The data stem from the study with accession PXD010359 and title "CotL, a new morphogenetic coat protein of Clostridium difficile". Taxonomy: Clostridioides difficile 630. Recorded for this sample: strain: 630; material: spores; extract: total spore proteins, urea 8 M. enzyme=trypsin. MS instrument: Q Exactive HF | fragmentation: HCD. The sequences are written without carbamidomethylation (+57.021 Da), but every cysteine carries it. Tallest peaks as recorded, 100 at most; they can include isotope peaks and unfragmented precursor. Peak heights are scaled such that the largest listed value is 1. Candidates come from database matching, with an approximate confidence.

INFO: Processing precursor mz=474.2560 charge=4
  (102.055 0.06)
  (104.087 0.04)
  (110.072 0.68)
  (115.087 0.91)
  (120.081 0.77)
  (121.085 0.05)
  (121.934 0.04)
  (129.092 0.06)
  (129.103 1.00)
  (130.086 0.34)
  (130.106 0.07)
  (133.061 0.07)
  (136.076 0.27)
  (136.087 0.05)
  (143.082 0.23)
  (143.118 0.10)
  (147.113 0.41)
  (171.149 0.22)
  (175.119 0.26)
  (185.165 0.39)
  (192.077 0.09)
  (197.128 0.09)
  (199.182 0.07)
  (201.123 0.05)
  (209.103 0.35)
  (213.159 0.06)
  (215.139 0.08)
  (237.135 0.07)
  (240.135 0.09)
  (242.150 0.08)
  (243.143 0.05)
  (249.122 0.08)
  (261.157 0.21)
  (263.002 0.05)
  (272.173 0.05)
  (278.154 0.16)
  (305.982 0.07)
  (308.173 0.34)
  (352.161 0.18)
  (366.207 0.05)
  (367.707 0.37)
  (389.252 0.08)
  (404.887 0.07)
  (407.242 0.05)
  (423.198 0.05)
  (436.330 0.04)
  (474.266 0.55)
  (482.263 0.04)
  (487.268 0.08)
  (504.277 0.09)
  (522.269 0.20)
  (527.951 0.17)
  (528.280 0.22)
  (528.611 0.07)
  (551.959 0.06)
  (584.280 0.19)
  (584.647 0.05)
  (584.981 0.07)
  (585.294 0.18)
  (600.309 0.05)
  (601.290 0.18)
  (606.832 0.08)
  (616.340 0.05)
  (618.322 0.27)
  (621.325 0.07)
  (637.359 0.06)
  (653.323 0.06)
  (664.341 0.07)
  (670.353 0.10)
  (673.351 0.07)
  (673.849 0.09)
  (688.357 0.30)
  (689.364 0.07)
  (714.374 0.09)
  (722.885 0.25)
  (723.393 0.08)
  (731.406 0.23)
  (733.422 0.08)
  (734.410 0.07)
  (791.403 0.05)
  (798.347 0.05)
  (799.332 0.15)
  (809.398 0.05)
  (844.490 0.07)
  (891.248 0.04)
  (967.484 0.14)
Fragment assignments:
  147.113 y1
  261.157 y2
  389.252 y3
  504.277 y4
  618.322 y5
  731.406 y6
  366.207 y6(2+)
  844.490 y7
  487.268 y8(2+)
  673.351 y11(2+)
  722.885 y12(2+)
  482.263 y12(3+)
  527.951 y13(3+)
  584.647 y15(3+)
  143.082 b1
  242.150 b2
  664.341 b6
  129.103 y1-H2O
  130.086 y1-NH3
  600.309 y5-H2O
  601.290 y5-NH3
  714.374 y6-NH3
  606.832 y10-H2O(2+)
  115.087 a1
  308.173 internal-VAH
  352.161 internal-HVD
  407.242 internal-VAHV
  423.198 internal-AHVD
  102.055 E immonium
  110.072 H immonium
  130.106 y1-H2O M+1
  528.280 y13(3+) M+1
  528.611 y13(3+) M+2
  584.981 y15(3+) M+1
  673.849 y11(2+) M+1
  723.393 y12(2+) M+1
Suggested sequence: (+43.01)-VVAHVDEKELLNDKNK
Match confidence: 85%
Not ruled out: something unlisted (prob. 15%)
Mods: carbamylation on the N-terminus; Calculated mass: 1892.9956 Da; Error: -0.4 ppm; Cleavages seen: 14 of 15; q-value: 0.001; Organism: Clostridioides difficile; Neutral mass: 1892.995 Da; Residues the ladder does not order: E7-K8